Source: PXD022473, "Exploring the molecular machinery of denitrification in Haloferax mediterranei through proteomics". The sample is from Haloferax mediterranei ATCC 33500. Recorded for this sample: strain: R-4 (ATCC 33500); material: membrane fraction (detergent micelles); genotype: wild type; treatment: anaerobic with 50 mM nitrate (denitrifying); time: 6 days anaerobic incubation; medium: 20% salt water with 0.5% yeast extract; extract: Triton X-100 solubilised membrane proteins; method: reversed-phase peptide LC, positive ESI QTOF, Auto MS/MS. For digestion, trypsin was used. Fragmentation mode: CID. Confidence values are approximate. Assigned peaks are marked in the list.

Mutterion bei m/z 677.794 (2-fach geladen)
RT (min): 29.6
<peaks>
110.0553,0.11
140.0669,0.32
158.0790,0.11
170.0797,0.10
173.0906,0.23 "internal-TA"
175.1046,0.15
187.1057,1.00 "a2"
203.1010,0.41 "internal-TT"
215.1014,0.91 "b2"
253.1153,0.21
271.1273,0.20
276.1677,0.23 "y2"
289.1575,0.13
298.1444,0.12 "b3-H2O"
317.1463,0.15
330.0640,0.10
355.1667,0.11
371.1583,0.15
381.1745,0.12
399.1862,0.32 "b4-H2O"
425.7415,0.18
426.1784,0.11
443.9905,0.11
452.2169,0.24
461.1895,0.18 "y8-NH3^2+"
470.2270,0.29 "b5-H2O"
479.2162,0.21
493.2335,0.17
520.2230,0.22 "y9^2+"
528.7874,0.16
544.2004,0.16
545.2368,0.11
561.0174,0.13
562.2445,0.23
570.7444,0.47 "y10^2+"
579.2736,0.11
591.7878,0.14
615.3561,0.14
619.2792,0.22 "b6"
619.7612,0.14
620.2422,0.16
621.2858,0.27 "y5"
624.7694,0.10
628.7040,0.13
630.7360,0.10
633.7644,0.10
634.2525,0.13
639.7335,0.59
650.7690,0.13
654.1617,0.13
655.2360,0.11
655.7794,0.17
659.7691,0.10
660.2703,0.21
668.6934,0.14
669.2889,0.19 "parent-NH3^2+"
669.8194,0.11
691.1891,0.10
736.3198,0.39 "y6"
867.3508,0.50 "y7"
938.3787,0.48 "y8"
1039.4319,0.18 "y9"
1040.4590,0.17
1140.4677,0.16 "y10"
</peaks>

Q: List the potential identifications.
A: DVTTAMDESETR, probability 99%

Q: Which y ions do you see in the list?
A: y2, y5, y6, y7, y8, y9 and y10.